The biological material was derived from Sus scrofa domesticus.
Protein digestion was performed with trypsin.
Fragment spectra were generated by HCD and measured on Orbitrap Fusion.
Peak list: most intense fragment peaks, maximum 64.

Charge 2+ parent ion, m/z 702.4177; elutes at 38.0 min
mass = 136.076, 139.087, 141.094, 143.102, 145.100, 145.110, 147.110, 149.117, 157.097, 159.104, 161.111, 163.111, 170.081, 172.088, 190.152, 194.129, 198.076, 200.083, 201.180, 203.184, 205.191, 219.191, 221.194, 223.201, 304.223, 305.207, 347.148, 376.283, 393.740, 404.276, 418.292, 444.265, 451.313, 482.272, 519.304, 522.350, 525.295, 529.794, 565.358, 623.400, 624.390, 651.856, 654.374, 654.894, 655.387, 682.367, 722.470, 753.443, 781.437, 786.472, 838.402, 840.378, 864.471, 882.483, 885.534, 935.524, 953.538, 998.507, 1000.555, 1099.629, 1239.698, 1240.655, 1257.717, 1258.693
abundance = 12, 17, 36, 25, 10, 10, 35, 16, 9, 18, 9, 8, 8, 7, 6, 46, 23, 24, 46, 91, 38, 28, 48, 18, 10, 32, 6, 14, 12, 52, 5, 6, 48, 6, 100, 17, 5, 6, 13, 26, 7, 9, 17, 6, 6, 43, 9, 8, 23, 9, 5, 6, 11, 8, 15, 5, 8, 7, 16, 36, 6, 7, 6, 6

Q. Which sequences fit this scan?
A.
- (itraq8)-VDYVTAK(itraq8)	high, 99%

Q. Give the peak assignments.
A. y1 (451.313), y2 (522.350), y3 (623.400), y4 (722.470), y5 (885.534), y6 (1000.555), b1 (404.276), b2 (519.304), b3 (682.367), b4 (781.437), b5 (882.483), b6 (953.538), b5-H2O (864.471), b6-H2O (935.524), a1 (376.283), a3 (654.374), a4 (753.443), Imm-Y (136.076)

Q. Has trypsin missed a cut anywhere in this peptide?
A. Count: 0.

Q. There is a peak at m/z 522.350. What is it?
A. You are looking at y2 at m/z 522.350, which corresponds to the last 2 residues (AK), charge 1+.